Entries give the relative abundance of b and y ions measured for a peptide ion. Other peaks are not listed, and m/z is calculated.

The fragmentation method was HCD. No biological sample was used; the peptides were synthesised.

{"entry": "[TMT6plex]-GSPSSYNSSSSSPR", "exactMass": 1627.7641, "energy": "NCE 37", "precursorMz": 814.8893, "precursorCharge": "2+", "productMz": [1357.607,1342.587,1270.575,1255.555,1183.543,1158.502,1096.511,1071.470,1009.479,984.438,922.447,821.375,808.404,707.332,645.341,620.300,558.308,533.268,446.236,374.224,359.204,287.192,272.172,175.119], "RelativeIntensity": [20,19,9,63,13,14,14,14,11,12,22,18,27,13,29,13,15,8,10,100,10,42,34,29], "ion": ["b12","y13","b11","y12","b10","y11","b9","y10","b8","y9","b7","y8","b6","y7","b5","y6","b4","y5","y4","b2","y3","b1","y2","y1"]}

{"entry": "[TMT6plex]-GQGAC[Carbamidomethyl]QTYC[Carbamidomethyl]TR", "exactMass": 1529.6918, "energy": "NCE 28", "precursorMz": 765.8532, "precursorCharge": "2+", "productMz": [1356.587,1255.540,1244.515,1116.456,1095.509,932.446,831.398,703.339,700.308,543.309,472.272,436.197,415.250,287.192,276.167,175.119], "RelativeIntensity": [44,33,44,93,93,70,63,44,48,87,38,34,100,60,29,100], "ion": ["b10","b9","y10","y9","b8","b7","b6","b5","y5","b4","b3","y3","b2","b1","y2","y1"]}

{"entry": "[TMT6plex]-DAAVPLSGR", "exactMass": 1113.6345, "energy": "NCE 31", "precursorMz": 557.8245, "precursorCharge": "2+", "productMz": [940.530,883.509,796.477,770.452,699.415,683.393,628.378,586.340,529.309,487.271,416.234,345.197,319.172,232.140,175.119], "RelativeIntensity": [7,5,15,48,14,4,8,100,31,40,11,25,2,3,15], "ion": ["b8","b7","b6","y8","y7","b5","y6","b4","y5","b3","b2","b1","y3","y2","y1"]}

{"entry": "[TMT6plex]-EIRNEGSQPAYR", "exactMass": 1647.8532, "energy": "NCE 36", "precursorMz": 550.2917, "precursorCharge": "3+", "productMz": [1311.685,1143.596,1021.470,1015.537,907.427,778.384,737.878,721.363,656.346,645.831,634.331,620.828,589.289,572.301,508.272,506.272,472.297,464.756,436.245,409.219,371.724,359.213,338.182,314.703,253.640,175.119], "RelativeIntensity": [2,11,19,4,10,46,28,14,71,59,15,26,2,100,25,82,14,8,23,6,9,30,8,21,11,63], "ion": ["b10","b8","y9","b7","y8","y7","b11²⁺","y6","b10²⁺","y11²⁺","y5","b9²⁺","y10²⁺","b8²⁺","b7²⁺","y4","b2","b6²⁺","b5²⁺","y3","b4²⁺","b1","y2","b3²⁺","y4²⁺","y1"]}

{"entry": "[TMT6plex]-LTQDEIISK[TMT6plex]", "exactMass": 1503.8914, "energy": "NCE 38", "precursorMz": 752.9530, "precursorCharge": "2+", "productMz": [1162.652,1129.630,1061.604,1042.598,933.545,929.514,818.518,816.430,689.476,687.387,576.392,572.361,463.308,444.302,376.276,343.254], "RelativeIntensity": [20,6,7,18,14,34,30,58,19,64,53,17,100,40,59,100], "ion": ["y8","b8","y7","b7","y6","b6","y5","b5","y4","b4","y3","b3","y2","b2","y1","b1"]}

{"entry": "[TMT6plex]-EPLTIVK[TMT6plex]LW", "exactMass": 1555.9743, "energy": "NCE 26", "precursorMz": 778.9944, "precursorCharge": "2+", "productMz": [1198.776,887.592,882.550,783.481,774.508,676.950,675.439,670.397,620.407,599.892,569.350,359.213,318.181], "RelativeIntensity": [100,6,10,18,14,66,18,10,32,11,8,94,5], "ion": ["y8","y5","b6","b5","y4","b8²⁺","y3","b4","b7²⁺","y8²⁺","b3","b1","y2"]}

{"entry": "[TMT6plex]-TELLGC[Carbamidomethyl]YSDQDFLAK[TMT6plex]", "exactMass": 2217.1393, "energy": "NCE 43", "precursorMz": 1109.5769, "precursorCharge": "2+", "productMz": [1511.689,1268.603,1066.544,950.551,903.481,822.492,743.450,707.465,686.429,573.345,560.397,460.260,447.313,376.276,331.218], "RelativeIntensity": [3,6,5,4,12,4,15,18,25,51,10,100,31,40,27], "ion": ["b11","b9","b7","y6","b6","y5","b5","y4","b4","b3","y3","b2","y2","y1","b1"]}

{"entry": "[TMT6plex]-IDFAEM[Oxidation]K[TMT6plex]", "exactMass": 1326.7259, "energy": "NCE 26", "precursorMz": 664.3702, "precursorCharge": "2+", "productMz": [985.486,870.459,805.429,723.391,676.387,652.354,605.350,523.311,458.281,376.276,343.254], "RelativeIntensity": [15,25,15,10,15,10,15,20,100,15,40], "ion": ["y6","y5","b5","y4","b4","y3","b3","y2","b2","y1","b1"]}

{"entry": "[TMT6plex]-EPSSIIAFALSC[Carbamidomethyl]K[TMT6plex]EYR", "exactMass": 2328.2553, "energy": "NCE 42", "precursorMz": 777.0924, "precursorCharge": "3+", "productMz": [1586.856,1473.772,1402.735,1255.667,1184.630,1145.640,1078.079,1074.603,1071.545,986.032,984.513,937.506,927.535,856.498,824.483,793.932,743.414,737.390,701.871,630.330,628.337,543.298,536.276,492.760,467.225,456.266,412.745,359.213,338.182,175.119], "RelativeIntensity": [4,9,6,11,9,2,2,6,12,6,4,2,19,21,3,4,63,5,5,57,4,9,4,3,4,4,2,100,44,41], "ion": ["y11","y10","y9","y8","y7","b9","b15²⁺","b8","y6","y15²⁺","y5","y14²⁺","b7","b6","y4","y11²⁺","b5","y10²⁺","y9²⁺","b4","y8²⁺","b3","y6²⁺","y5²⁺","y3","b2","y4²⁺","b1","y2","y1"]}

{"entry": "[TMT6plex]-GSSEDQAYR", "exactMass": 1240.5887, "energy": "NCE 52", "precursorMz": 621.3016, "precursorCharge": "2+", "productMz": [833.384,705.325,590.298,537.278,461.256,374.224,338.182,287.192,175.119], "RelativeIntensity": [16,94,62,49,37,21,14,12,100], "ion": ["b6","b5","b4","y4","b3","b2","y2","b1","y1"]}